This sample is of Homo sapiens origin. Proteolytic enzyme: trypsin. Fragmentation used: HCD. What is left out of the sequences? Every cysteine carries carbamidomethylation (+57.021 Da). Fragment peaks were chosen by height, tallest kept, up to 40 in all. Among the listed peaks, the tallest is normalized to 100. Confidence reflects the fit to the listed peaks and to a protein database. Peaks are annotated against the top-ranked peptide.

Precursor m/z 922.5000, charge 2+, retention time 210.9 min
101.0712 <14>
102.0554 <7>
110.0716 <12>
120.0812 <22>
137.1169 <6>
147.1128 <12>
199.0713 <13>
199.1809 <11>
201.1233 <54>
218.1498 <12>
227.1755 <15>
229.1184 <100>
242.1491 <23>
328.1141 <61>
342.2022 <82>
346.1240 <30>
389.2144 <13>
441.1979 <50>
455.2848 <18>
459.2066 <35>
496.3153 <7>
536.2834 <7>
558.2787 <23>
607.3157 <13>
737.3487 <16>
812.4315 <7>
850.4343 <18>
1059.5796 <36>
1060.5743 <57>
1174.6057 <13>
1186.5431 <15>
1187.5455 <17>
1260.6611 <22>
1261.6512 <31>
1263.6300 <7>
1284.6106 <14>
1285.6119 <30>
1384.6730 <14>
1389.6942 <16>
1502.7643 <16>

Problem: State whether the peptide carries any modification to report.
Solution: Affirmative: deamidation on N7.

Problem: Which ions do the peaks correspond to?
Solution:
147.11	y1 +K
218.15	y2 +A
389.21	y4 +GN
536.28	y5 +F
607.32	y6 +A
1059.58	y10
1174.61	y11 +N(deam)
1261.65	y12 +S
1389.69	y13 +Q
1502.76	y14 +L
229.12	b2 +DI
342.20	b3 +I
455.28	b4 +L
201.12	a2
199.18	int. II-CO
227.18	int. II
242.15	int. LQ
101.07	imm. Q
102.06	imm. E
120.08	imm. F

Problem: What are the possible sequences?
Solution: DIILQSN(deam)PLLEAFGNAK
Probability correct: 0.90
Alternative assignments: DIILQ(deam)SNPLLEAFGNAK (prob. 0.05)
Too few site-determining ions to place the modification firmly.

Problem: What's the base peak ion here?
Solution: m/z 229.1184 is due to b2, that is, the first 2 residues (DI), charge 1+.

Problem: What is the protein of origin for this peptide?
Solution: Unconventional myosin-If (MYO1F, O00160), residues 142 to 158; it is shared, with other genes numbering 1.

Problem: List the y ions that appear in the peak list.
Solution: y1, y2, y4, y5, y6, y10, y11, y12, y13 and y14.